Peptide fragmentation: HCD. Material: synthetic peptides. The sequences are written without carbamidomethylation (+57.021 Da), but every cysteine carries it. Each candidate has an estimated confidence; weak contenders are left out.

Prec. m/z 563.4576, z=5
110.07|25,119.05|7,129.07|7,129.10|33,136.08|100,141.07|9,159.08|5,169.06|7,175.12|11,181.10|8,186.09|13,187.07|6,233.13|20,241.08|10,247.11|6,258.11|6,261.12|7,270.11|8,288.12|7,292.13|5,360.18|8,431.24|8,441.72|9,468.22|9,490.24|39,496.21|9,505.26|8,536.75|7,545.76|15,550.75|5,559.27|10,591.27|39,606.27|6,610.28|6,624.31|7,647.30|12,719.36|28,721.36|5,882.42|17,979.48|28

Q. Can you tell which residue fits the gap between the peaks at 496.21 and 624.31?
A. The difference is 128.10, which corresponds to lysine (K), residue mass 128.09.

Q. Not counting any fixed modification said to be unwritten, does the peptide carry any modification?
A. The answer is no.

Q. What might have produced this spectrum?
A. ADTAHKPSEYQEYGQEPYKCQQR
Confidence: very strong

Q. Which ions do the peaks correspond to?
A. 110.07 (imm. H) | 136.08 (imm. Y) | 159.08 (a2) | 169.06 (b2-18) | 175.12 (y1) | 186.09 (int GQ) | 187.07 (b2) | 233.13 (int PY-28) | 258.11 (int QE) | 261.12 (int PY) | 270.11 (b3-18) | 288.12 (b3) | 360.18 (y5^2) | 431.24 (y3) | 441.72 (y6^2) | 468.22 (a5) | 490.24 (y7^2) | 496.21 (b5) | 545.76 (y8-18^2) | 550.75 (b10^2) | 591.27 (y4) | 606.27 (b11-17^2) | 610.28 (y9-17^2) | 624.31 (b6) | 647.30 (y10^2) | 719.36 (y5) | 721.36 (b7) | 882.42 (y6) | 979.48 (y7)

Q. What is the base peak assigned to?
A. m/z 136.08 is labelled imm. Y, which refers to the immonium ion of tyrosine.

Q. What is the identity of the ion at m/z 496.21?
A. Peak at m/z 496.21, assigned b5: the first 5 residues (ADTAH), charge 1+.

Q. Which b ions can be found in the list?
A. b2, b3, b5, b6, b7 and b10.

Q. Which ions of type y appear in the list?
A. y1, y3, y4, y5, y6, y7 and y10.